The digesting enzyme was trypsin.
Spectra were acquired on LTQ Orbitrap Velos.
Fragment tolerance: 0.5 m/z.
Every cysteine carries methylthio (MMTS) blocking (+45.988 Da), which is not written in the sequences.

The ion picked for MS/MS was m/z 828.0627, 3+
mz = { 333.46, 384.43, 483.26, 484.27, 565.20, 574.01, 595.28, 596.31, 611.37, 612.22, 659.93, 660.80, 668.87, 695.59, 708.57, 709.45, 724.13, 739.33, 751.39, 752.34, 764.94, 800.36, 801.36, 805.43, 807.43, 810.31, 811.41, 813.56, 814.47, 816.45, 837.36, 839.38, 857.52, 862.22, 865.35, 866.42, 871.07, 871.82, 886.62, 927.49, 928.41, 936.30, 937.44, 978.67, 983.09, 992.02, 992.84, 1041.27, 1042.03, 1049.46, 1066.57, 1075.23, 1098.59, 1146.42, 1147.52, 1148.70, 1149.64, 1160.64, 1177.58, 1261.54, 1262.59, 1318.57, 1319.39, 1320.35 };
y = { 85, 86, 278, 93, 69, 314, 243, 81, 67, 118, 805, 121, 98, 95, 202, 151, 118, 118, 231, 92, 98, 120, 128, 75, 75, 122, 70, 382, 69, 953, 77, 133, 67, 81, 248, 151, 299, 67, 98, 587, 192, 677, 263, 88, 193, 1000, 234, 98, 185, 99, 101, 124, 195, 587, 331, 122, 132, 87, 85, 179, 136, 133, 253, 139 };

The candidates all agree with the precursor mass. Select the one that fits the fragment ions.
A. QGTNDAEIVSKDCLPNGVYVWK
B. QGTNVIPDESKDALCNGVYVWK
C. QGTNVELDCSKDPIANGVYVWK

C, i.e. QGTNVELDCSKDPIANGVYVWK. Matched b and y ions by option: 11 for A, 13 for B and 23 for C.

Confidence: 99%
Peak identities: 574.01 = y10²⁺, 595.28 = y4, 596.31 = y4 isotope, 612.22 = b6-NH3, 659.93 = b12-H2O²⁺, 668.87 = b12²⁺, 695.59 = y12²⁺, 739.33 = y13²⁺, 751.39 = y6, 752.34 = y6 isotope, 764.94 = b14-H2O²⁺, 800.36 = b15-H2O²⁺, 813.56 = y14²⁺, 839.38 = b8-H2O, 865.35 = y7, 871.07 = y15²⁺, 927.49 = y16²⁺, 936.30 = y8, 937.44 = y8 isotope, 992.02 = y17²⁺, 1041.27 = y18²⁺, 1049.46 = y9, 1066.57 = b20-H2O²⁺, 1075.23 = b10-H2O or b20²⁺, 1098.59 = y19²⁺, 1146.42 = y10, 1147.52 = y10 isotope, 1177.58 = y21²⁺, 1261.54 = y11, 1262.59 = y11 isotope